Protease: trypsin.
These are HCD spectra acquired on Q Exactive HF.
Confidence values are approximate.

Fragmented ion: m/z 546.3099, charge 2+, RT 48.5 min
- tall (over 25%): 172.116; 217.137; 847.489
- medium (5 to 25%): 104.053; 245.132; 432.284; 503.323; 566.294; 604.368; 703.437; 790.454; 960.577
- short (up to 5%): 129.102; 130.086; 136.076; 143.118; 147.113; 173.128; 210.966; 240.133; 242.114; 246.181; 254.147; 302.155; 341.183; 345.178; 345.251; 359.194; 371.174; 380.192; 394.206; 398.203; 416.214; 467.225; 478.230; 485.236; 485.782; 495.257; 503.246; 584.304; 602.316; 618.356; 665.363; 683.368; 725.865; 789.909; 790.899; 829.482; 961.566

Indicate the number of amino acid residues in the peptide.
The peptide has 11 residues.

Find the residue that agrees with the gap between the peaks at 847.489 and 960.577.
The residue matching the gap of 113.088 is leucine or isoleucine (L/I), residue mass 113.084.

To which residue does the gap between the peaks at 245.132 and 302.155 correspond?
The gap amounts to 57.023; the matching residue is glycine (G) at residue mass 57.021.

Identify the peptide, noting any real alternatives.
MIGSVTASVVK, confident, 99%

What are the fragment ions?
y1 147.113
y2 246.181
y3 345.251
y4 432.284
y5 503.323
y6 604.368
y7 703.437
y9 847.489
y10 960.577
b2 245.132
b3 302.155
y1-H2O 129.102
y1-NH3 130.086
y9-H2O 829.482
b4-H2O 371.174
a2 217.137
internal GSVT 345.178
internal SVTA 359.194
M immonium 104.053

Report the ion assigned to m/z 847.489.
m/z: 847.489 | Ion: y9 | Description: the last 9 residues (GSVTASVVK), charge 1+

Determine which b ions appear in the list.
b2 and b3.

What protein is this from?
Universal stress protein A (UspA) (CD630_08120, Q18A09), residues 115 to 125.

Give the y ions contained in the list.
y1, y2, y3, y4, y5, y6, y7, y9 and y10.